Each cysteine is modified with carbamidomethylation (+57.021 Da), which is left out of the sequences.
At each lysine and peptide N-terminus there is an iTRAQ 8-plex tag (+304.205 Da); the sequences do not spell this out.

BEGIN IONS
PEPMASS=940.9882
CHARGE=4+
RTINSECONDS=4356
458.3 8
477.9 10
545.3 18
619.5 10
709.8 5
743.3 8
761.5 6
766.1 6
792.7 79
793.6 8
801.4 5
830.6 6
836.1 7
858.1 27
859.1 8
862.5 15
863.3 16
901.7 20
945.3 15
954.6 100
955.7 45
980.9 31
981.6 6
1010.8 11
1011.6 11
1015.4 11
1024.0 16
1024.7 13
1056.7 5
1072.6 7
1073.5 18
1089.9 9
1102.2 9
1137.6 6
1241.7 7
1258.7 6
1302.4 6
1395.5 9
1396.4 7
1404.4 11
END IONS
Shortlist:
  AATAPLLEAVDNLSAFASNPEFSSVPAQISPEGR, very likely
Calculated mass: 3759.9262 Da | Explained intensity: 73% | Bonds covered: 11 of 33 | Residues whose order the peaks leave open: A1-A4, P5-V10, D11-L13, N19-V25, P26-I29, P31-R34
Ions assigned: y_4 = 458.3; y_5 = 545.3; y_9 = 954.6; y_9++ = 477.9; y_16++ = 858.1; y_17++ = 901.7; y_19++ = 1010.8; y_21++ = 1089.9; b_4 = 619.5; b_10 = 1241.7; b_13++ = 792.7; b_14++ = 836.1; b_16++ = 945.3; b_17++ = 980.9; b_18++ = 1024.0; b_25++ = 1404.4; b_18-H2O++ = 1015.4; b_22-H2O++ = 1258.7; b_23-H2O++ = 1302.4; b_25-H2O++ = 1395.5; y_9 isotope = 955.7

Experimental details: The sample is from Rattus rattus. The sample: material: INS-1E insulinoma cells; strain: INS-1E. The protease here was trypsin. Acquisition: CID on LTQ Orbitrap Velos. Fragments were measured at unit resolution, so match them within 0.5 m/z.